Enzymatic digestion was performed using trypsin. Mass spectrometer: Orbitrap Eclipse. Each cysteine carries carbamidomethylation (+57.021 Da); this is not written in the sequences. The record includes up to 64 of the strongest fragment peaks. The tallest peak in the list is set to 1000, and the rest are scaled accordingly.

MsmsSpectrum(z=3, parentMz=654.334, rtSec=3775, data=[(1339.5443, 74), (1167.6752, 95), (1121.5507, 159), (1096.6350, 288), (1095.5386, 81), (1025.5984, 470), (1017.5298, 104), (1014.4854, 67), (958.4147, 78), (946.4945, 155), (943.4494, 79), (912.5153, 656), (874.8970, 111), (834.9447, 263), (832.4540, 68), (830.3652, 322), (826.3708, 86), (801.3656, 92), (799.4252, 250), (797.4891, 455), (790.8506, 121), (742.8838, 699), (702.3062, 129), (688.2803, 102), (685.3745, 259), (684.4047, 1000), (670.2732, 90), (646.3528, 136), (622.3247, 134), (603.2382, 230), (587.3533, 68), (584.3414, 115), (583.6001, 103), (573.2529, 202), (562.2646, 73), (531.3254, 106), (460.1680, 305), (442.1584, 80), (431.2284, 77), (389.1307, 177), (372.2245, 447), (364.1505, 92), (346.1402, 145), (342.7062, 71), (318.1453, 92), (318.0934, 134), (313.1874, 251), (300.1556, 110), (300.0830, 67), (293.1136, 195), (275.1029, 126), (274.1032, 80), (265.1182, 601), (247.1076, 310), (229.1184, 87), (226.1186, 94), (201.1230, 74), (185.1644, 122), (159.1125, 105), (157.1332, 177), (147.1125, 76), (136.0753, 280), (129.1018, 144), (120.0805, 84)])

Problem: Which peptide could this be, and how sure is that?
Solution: EYAIDSDAALDLPSKPQK
Chance of being right: 99%
Other contenders: none

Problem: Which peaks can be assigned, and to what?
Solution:
m/z 129.1018: y1-H2O
m/z 136.0753: Y immonium
m/z 147.1125: y1
m/z 201.1230: int. ID-CO
m/z 226.1186: int. PQ
m/z 229.1184: int. ID
m/z 265.1182: a2
m/z 274.1032: int. SDA
m/z 275.1029: b2-H2O
m/z 293.1136: b2
m/z 300.0830: int. DSD-H2O
m/z 300.1556: int. AID
m/z 313.1874: int. PSK
m/z 318.0934: int. DSD
m/z 342.7062: y6^2
m/z 346.1402: b3-H2O
m/z 364.1505: b3
m/z 372.2245: y3
m/z 389.1307: int. DSDA
m/z 584.3414: y11^2
m/z 587.3533: y5
m/z 684.4047: y6
m/z 685.3745: y13^2
m/z 742.8838: y14^2
m/z 797.4891: y7
m/z 799.4252: y15^2
m/z 834.9447: y16^2
m/z 912.5153: y8
m/z 1025.5984: y9
m/z 1096.6350: y10
m/z 1167.6752: y11